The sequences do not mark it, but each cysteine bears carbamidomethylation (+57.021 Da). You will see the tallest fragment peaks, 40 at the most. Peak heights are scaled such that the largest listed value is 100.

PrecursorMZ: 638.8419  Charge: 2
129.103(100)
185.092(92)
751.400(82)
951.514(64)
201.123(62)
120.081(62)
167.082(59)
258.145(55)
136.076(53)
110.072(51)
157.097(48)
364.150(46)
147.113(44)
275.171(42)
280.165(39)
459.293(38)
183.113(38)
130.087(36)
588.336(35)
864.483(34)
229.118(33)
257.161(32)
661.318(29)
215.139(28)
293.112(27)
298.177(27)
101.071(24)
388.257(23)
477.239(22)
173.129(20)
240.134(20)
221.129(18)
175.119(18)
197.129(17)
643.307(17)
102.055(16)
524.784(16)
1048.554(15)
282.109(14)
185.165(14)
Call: LDPSIYEAIQK - 99%
PTMs: none | Molecular formula: C58H93N13O19 | Precursor error: -1.4 ppm | Share of listed intensity explained: 74% | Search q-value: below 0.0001 | Protein's organism: Neurospora crassa
Peak assignments:
y1	147.113
y2	275.171
y3	388.257
y4	459.293
y5	588.336
y6	751.400
y7	864.483
y8	951.514
y9^2	524.784
b2	229.118
y1-18	129.103
y1-17	130.087
y2-18	257.161
y2-17	258.145
a2	201.123
a3	298.177
int PS-28	157.097
int PS-18	167.082
int PS	185.092
int YE	293.112
int YEA	364.150
int PSIYEA	661.318
Imm-Q	101.071
Imm-E	102.055
Imm-Y	136.076

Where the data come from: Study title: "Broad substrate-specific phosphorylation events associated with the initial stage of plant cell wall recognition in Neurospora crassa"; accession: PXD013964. In terms of species, the sample is from Neurospora crassa. Sample conditions: strain: FGSC 2489; genotype: wild type; medium: Vogel's salts, pre-grown on 2% sucrose; treatment: D-galacturonic acid + L-rhamnose; dose: 1 mM each; time: 2 minute. Protein cleavage by trypsin. Acquisition was done on Q Exactive.